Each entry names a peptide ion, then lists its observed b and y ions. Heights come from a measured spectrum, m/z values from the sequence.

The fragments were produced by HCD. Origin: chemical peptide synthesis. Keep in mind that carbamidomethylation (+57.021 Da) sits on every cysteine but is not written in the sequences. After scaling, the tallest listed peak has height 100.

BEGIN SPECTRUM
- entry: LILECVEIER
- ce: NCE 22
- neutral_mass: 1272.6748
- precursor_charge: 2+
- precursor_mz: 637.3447
ion 175.119: 9 [y1]
ion 227.175: 91 [b2]
ion 304.162: 11 [y2]
ion 340.259: 27 [b3]
ion 417.246: 11 [y3]
ion 469.302: 15 [b4]
ion 524.261: 100 [y8(2+)]
ion 546.288: 16 [y4]
ion 580.803: 12 [y9(2+)]
ion 629.333: 14 [b5]
ion 645.357: 10 [y5]
ion 728.401: 5 [b6]
ion 805.387: 36 [y6]
ion 857.444: 9 [b7]
ion 934.430: 42 [y7]
ion 1047.514: 76 [y8]
END SPECTRUM

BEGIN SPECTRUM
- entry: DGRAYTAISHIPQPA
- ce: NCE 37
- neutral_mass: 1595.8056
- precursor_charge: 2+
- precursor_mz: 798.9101
ion 187.108: 100 [y2]
ion 329.157: 4 [b3]
ion 412.219: 17 [y4]
ion 468.233: 6 [b9(2+)]
ion 536.762: 24 [b10(2+)]
ion 593.304: 7 [b11(2+)]
ion 664.305: 3 [b6]
ion 735.342: 14 [b7]
ion 754.386: 4 [b14(2+)]
ion 848.426: 21 [b8]
ion 935.458: 61 [b9]
ion 1072.517: 64 [b10]
ion 1185.601: 21 [b11]
END SPECTRUM

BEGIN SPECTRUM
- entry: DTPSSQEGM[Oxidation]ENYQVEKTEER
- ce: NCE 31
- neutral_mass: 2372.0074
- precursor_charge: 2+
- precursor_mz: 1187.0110
ion 175.119: 22 [y1]
ion 304.162: 38 [y2]
ion 433.204: 12 [y3]
ion 534.252: 46 [y4]
ion 662.347: 44 [y5]
ion 791.389: 43 [y6]
ion 814.865: 14 [y13(2+)]
ion 879.386: 6 [y14(2+)]
ion 890.458: 31 [y7]
ion 943.415: 6 [y15(2+)]
ion 986.931: 18 [y16(2+)]
ion 1018.516: 20 [y8]
ion 1030.447: 6 [y17(2+)]
ion 1078.974: 100 [y18(2+)]
ion 1129.498: 42 [y19(2+)]
ion 1181.580: 16 [y9]
ion 1295.623: 20 [y10]
ion 1424.665: 8 [y11]
ion 1628.722: 13 [y13]
END SPECTRUM

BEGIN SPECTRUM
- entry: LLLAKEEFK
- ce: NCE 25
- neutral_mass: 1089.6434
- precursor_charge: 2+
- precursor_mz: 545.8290
ion 147.113: 12 [y1]
ion 227.175: 67 [b2]
ion 294.181: 42 [y2]
ion 340.259: 16 [b3]
ion 340.684: 1 [y5(2+)]
ion 376.203: 2 [y6(2+)]
ion 411.297: 7 [b4]
ion 423.224: 5 [y3]
ion 432.745: 88 [y7(2+)]
ion 489.287: 44 [y8(2+)]
ion 539.392: 2 [b5]
ion 552.266: 10 [y4]
ion 668.434: 4 [b6]
ion 680.361: 17 [y5]
ion 751.398: 50 [y6]
ion 797.477: 32 [b7]
ion 864.483: 100 [y7]
ion 944.545: 8 [b8]
ion 977.567: 6 [y8]
END SPECTRUM

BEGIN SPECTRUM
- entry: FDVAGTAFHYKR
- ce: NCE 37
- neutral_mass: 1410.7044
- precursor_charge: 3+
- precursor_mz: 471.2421
ion 175.119: 60 [y1]
ion 263.103: 87 [b2]
ion 302.172: 40 [y4(2+)]
ion 303.214: 23 [y2]
ion 362.171: 7 [b3]
ion 375.706: 30 [y5(2+)]
ion 411.224: 29 [y6(2+)]
ion 461.748: 24 [y7(2+)]
ion 466.277: 70 [y3]
ion 490.259: 46 [y8(2+)]
ion 525.778: 55 [y9(2+)]
ion 575.312: 6 [y10(2+)]
ion 603.336: 100 [y4]
ion 632.825: 2 [y11(2+)]
ion 750.405: 75 [y5]
ion 821.442: 51 [y6]
ion 922.489: 14 [y7]
ion 979.511: 49 [y8]
ion 1050.548: 39 [y9]
END SPECTRUM

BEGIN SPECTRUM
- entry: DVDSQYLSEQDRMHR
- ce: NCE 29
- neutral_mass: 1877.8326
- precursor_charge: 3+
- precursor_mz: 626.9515
ion 175.119: 5 [y1]
ion 215.103: 16 [b2]
ion 330.130: 6 [b3]
ion 417.162: 2 [b4]
ion 421.706: 2 [y6(2+)]
ion 486.227: 2 [y7(2+)]
ion 529.743: 7 [y8(2+)]
ion 586.285: 16 [y9(2+)]
ion 599.319: 5 [y4]
ion 667.817: 32 [y10(2+)]
ion 731.846: 13 [y11(2+)]
ion 775.362: 36 [y12(2+)]
ion 832.876: 100 [y13(2+)]
END SPECTRUM

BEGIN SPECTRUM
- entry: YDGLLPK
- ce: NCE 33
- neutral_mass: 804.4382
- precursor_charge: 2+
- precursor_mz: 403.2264
ion 147.113: 12 [y1]
ion 244.166: 100 [y2]
ion 279.098: 10 [b2]
ion 336.119: 7 [b3]
ion 357.250: 11 [y3]
ion 449.203: 1 [b4]
ion 470.334: 1 [y4]
ion 527.355: 19 [y5]
ion 642.382: 28 [y6]
END SPECTRUM

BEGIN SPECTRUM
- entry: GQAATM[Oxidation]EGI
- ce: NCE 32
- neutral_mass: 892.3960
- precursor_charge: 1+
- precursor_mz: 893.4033
ion 132.102: 6 [y1]
ion 186.087: 60 [b2]
ion 189.123: 7 [y2]
ion 257.124: 100 [b3]
ion 318.166: 23 [y3]
ion 328.162: 35 [b4]
ion 429.209: 22 [b5]
ion 465.201: 76 [y4]
ion 566.249: 51 [y5]
ion 576.245: 17 [b6]
ion 637.286: 8 [y6]
ion 705.287: 13 [b7]
ion 708.323: 10 [y7]
ion 762.309: 9 [b8]
END SPECTRUM

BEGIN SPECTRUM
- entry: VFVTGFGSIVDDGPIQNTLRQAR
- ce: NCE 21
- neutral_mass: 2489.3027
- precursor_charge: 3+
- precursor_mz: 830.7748
ion 175.119: 2 [y1]
ion 247.144: 100 [b2]
ion 346.213: 39 [b3]
ion 447.260: 25 [b4]
ion 504.282: 12 [b5]
ion 627.357: 21 [y11(2+)]
ion 651.350: 21 [b6]
ion 684.871: 10 [y12(2+)]
ion 708.372: 3 [b7]
ion 742.384: 17 [y13(2+)]
ion 791.918: 40 [y14(2+)]
ion 795.404: 6 [b8]
ion 848.460: 21 [y15(2+)]
ion 891.977: 21 [y16(2+)]
ion 908.488: 4 [b9]
ion 920.487: 90 [y17(2+)]
ion 994.021: 41 [y18(2+)]
ion 1022.532: 86 [y19(2+)]
ion 1073.056: 99 [y20(2+)]
ion 1122.583: 58 [b11]
ion 1122.590: 58 [y21(2+)]
ion 1123.084: 57 [b21(2+)]
ion 1196.124: 3 [y22(2+)]
END SPECTRUM

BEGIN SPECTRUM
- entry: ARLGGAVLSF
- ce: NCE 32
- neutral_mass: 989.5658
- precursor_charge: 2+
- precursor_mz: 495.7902
ion 166.086: 91 [y1]
ion 228.146: 2 [b2]
ion 253.118: 100 [y2]
ion 263.658: 1 [b6(2+)]
ion 313.193: 4 [b7(2+)]
ion 341.230: 1 [b3]
ion 366.202: 3 [y3]
ion 369.735: 1 [b8(2+)]
ion 398.251: 1 [b4]
ion 413.251: 5 [b9(2+)]
ion 455.272: 2 [b5]
ion 465.271: 1 [y4]
ion 526.310: 31 [b6]
ion 625.378: 97 [b7]
ion 738.462: 61 [b8]
ion 825.494: 20 [b9]
END SPECTRUM

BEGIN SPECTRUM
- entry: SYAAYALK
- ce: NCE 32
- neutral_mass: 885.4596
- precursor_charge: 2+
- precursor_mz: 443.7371
ion 147.113: 22 [y1]
ion 251.103: 35 [b2]
ion 260.197: 30 [y2]
ion 322.140: 7 [b3]
ion 494.297: 17 [y4]
ion 565.334: 31 [y5]
ion 636.372: 100 [y6]
ion 799.435: 4 [y7]
END SPECTRUM

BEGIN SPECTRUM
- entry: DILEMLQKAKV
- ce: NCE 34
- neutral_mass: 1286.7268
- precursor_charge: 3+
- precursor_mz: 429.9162
ion 118.086: 29 [y1]
ion 229.118: 99 [b2]
ion 246.181: 49 [y2]
ion 287.190: 4 [y5(2+)]
ion 317.218: 25 [y3]
ion 342.202: 9 [b3]
ion 343.732: 15 [y6(2+)]
ion 409.252: 69 [y7(2+)]
ion 445.313: 55 [y4]
ion 471.245: 4 [b4]
ion 473.773: 47 [y8(2+)]
ion 530.315: 92 [y9(2+)]
ion 573.372: 49 [y5]
ion 686.456: 75 [y6]
ion 817.496: 100 [y7]
ion 946.539: 30 [y8]
END SPECTRUM

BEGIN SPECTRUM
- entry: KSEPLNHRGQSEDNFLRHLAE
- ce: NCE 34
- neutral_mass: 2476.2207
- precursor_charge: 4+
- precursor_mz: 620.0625
ion 148.060: 75 [y1]
ion 173.092: 3 [b3(2+)]
ion 216.134: 10 [b2]
ion 219.098: 65 [y2]
ion 332.182: 4 [y3]
ion 345.177: 24 [b3]
ion 443.251: 5 [y7(2+)]
ion 469.241: 9 [y4]
ion 493.571: 6 [b13(3+)]
ion 500.272: 9 [y8(2+)]
ion 531.585: 6 [b14(3+)]
ion 557.786: 4 [y9(2+)]
ion 618.303: 3 [b16(3+)]
ion 625.342: 34 [y5]
ion 641.645: 5 [y16(3+)]
ion 669.357: 7 [b6]
ion 670.336: 63 [b17(3+)]
ion 679.340: 6 [y17(3+)]
ion 682.339: 12 [b12(2+)]
ion 711.691: 70 [y18(3+)]
ion 716.023: 100 [b18(3+)]
ion 738.426: 47 [y6]
ion 739.853: 32 [b13(2+)]
ion 753.717: 16 [b19(3+)]
ion 754.705: 5 [y19(3+)]
ion 777.396: 9 [b20(3+)]
ion 783.716: 19 [y20(3+)]
ion 796.874: 36 [b14(2+)]
ion 836.414: 8 [y14(2+)]
ion 870.408: 7 [b15(2+)]
ion 885.494: 16 [y7]
ion 904.943: 10 [y15(2+)]
ion 926.950: 7 [b16(2+)]
ion 961.964: 33 [y16(2+)]
ion 999.537: 18 [y8]
ion 1005.001: 14 [b17(2+)]
ion 1018.506: 10 [y17(2+)]
ion 1067.033: 41 [y18(2+)]
ion 1114.564: 6 [y9]
END SPECTRUM